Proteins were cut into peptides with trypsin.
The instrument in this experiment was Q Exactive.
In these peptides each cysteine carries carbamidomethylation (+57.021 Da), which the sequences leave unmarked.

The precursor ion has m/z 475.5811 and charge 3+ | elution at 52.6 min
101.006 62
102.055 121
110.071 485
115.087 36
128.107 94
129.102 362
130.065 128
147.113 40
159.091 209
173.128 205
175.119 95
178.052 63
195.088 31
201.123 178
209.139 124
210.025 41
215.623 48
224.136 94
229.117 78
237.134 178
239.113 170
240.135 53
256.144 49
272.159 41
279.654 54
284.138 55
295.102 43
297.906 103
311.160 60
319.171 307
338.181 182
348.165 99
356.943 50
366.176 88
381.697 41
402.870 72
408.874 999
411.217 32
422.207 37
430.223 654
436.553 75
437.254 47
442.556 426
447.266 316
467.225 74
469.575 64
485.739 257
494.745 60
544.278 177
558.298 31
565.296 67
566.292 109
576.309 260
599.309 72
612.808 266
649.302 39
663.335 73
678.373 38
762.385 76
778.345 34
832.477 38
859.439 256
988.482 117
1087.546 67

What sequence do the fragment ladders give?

The uncharged mass of the precursor at m/z 475.5811 (3+) is 1423.721 Da.

y-ion series, C-terminus onward, starting at 19.018 (water plus a proton):
y1 175.119: +156.101 = R
y3 319.171: +144.052 = tentatively G + S, order unknown
y4 447.266: +128.095 = K
y5 576.309: +129.043 = E
y6 762.385: +186.076 = W
y7 859.439: +97.054 = P
y8 988.482: +129.043 = E
y9 1087.546: +99.064 = V
From the final y ion to the full peptide (MH+): 337.18 = a gap, not read here

b ladder, read from the N-terminal end, beginning with a proton (1.007):
b2 201.123: +200.116 = tentatively L/I + S, or T + V, order unknown
b3 338.181: +137.058 = H
b4 437.254: +99.073 = V
b5 566.292: +129.038 = E

That gives [200.116]HVEPWEK[144.052]R; these steps do not settle the rest.

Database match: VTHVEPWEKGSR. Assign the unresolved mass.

200.116 Da is VT, whose residues add up to 200.116.
144.052 Da is GS, whose residues add up to 144.053.
Total: 1423.721 Da calculated, 1423.721 Da from the precursor.

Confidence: confident
Fragment annotation: {"102.055": "imm E", "110.071": "imm H", "159.091": "imm W", "173.128": "a2", "175.119": "y1", "201.123": "b2", "209.139": "internal HV-CO", "215.623": "y4-NH3^2", "224.136": "y4^2", "229.117": "internal VE", "237.134": "internal HV", "239.113": "internal TH", "256.144": "internal PW-CO", "279.654": "y5-H2O^2", "284.138": "internal PW", "319.171": "y3", "338.181": "b3", "348.165": "internal HVE-H2O", "366.176": "internal HVE", "381.697": "y6^2", "408.874": "y10^3", "430.223": "y7^2", "437.254": "b4", "442.556": "y11^3", "447.266": "y4", "467.225": "internal THVE", "469.575": "prec-H2O^3", "485.739": "y8-H2O^2", "494.745": "y8^2", "544.278": "y9^2", "558.298": "y5-H2O", "566.292": "b5", "576.309": "y5", "612.808": "y10^2", "762.385": "y6", "859.439": "y7", "988.482": "y8", "1087.546": "y9"}